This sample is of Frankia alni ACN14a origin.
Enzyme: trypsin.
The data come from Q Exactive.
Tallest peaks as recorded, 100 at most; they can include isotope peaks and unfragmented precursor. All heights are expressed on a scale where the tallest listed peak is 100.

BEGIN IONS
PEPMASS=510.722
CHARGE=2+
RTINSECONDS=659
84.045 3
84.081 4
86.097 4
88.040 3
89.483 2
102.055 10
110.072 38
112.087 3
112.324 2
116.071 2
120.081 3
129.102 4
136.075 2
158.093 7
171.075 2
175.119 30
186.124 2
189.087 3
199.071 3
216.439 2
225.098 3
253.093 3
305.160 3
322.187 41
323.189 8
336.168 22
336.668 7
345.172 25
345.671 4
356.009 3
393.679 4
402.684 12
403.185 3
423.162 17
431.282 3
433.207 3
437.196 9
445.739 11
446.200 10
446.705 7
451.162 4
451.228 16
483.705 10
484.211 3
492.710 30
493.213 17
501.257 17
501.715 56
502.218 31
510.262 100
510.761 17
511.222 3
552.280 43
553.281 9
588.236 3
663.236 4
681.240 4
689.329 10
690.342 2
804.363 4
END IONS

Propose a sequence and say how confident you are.
ESDHTEFR 99%

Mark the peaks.
imm E-H2O 84.05
imm D 88.04
a1+ 102.06
imm H 110.07
imm R-NH3 112.09
imm F 120.08
y1-NH3+ 158.09
y1+ 175.12
a2+ 189.09
b2-H2O+ 199.07
internal DH-CO 225.10
internal DH 253.09
y2-NH3+ 305.16
y2+ 322.19
y2+ 13C 323.19
y5-H2O++ 336.17
y5-H2O++ 13C 336.67
y5++ 345.17
y5++ 13C 345.67
y6-H2O++ 393.68
y6++ 402.68
y6++ 13C 403.19
y7-H2O++ 437.20
y7++ 446.20
y7++ 13C 446.71
b4-H2O+ 451.16
y3+ 451.23
parent-H2O++ 501.72
parent-H2O++ 13C 502.22
y4+ 552.28
y4+ 13C 553.28
b6-H2O+ 681.24
y5+ 689.33
y6+ 804.36

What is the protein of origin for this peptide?
MPN domain-containing protein (FRAAL1498, Q0RQM0), residues 110 to 117.